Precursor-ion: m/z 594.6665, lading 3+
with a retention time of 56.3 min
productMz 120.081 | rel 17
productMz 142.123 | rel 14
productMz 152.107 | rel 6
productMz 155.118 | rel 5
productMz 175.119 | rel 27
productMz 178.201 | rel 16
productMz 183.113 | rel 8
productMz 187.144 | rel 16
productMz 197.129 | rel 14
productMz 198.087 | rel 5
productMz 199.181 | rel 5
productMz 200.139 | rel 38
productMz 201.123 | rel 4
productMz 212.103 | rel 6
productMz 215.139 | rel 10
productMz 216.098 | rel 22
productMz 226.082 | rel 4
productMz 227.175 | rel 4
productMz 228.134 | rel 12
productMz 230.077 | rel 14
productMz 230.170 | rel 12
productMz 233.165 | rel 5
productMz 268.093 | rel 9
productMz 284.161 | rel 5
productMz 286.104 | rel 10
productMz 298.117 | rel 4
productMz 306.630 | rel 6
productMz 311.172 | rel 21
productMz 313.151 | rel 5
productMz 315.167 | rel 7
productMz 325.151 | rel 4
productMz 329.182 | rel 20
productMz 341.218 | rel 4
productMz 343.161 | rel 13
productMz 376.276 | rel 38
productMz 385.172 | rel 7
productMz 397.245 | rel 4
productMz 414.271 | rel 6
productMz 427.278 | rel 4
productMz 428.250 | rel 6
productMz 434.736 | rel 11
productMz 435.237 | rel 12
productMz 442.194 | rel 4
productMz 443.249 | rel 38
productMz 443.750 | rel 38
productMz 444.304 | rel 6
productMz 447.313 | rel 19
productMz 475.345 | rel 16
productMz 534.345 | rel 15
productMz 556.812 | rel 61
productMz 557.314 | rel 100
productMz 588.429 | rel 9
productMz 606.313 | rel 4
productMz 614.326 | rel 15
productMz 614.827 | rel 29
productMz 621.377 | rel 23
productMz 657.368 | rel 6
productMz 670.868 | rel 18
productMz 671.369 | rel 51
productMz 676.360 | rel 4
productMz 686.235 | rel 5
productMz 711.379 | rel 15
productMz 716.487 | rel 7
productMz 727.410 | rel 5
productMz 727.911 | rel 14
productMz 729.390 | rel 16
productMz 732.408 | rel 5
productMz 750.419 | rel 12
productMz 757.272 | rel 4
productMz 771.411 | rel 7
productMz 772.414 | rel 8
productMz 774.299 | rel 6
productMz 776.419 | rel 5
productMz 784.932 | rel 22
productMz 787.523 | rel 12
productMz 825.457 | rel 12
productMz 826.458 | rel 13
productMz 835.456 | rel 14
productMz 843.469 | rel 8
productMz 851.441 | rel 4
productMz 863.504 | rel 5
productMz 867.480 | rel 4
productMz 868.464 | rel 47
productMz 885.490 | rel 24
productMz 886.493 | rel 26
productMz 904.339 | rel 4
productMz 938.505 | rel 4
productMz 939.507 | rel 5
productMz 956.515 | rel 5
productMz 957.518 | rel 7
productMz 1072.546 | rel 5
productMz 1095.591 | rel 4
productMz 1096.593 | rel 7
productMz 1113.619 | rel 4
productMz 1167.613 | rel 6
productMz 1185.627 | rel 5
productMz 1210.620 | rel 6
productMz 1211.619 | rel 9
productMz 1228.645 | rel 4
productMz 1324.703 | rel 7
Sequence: LTNILDGGIPNTELRR [high]
Modifications: none; Elemental formula: C76H132N24O25; Calculated monoisotopic mass: 1780.9795 Da; Mass error: -1.1 ppm; Intensity explained: 38%; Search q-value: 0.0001; Source protein: Peroxisomal acyl-coenzyme A oxidase 2 (Acox2, Q9QXD1); Position in protein: 36-51; Order not shown by the fragments: L1-T2, G7-I9, P10-E13, L14-R15
Explained peaks: 175.119 [y1], 187.144 [a2], 197.129 [b2-18], 215.139 [b2], 228.134 [internal-GGI], 230.077 [internal-DGG], 311.172 [b3-18], 313.151 [internal-PNT], 329.182 [b3], 341.218 [internal-NIL], 343.161 [internal-LDGG], 427.278 [y3-17], 434.736 [y7-17^2], 442.194 [internal-PNTE], 443.249 [y7^2], 443.750 [y7^2 M+1], 444.304 [y3], 556.812 [y10^2], 614.326 [y11^2], 657.368 [y5-17], 670.868 [y12^2], 711.379 [internal-PNTELR], 771.411 [y6-17], 867.480 [y7-18], 868.464 [y7-17], 885.490 [y7], 886.493 [y7 M+1], 1095.591 [y10-17], 1210.620 [y11-17]

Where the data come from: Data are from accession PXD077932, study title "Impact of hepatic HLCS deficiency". The sample was taken from Mus musculus. Recorded for this sample: run type: fraction series; material: liver; genotype: Hlcs floxed; time: 24 h fasted; tmt mix: eGFP-injected control and iCre-injected Hlcs liver knockout; fraction: 15. Proteolytic enzyme: trypsin. MS/MS on Orbitrap Fusion Lumos, fragmentation by HCD.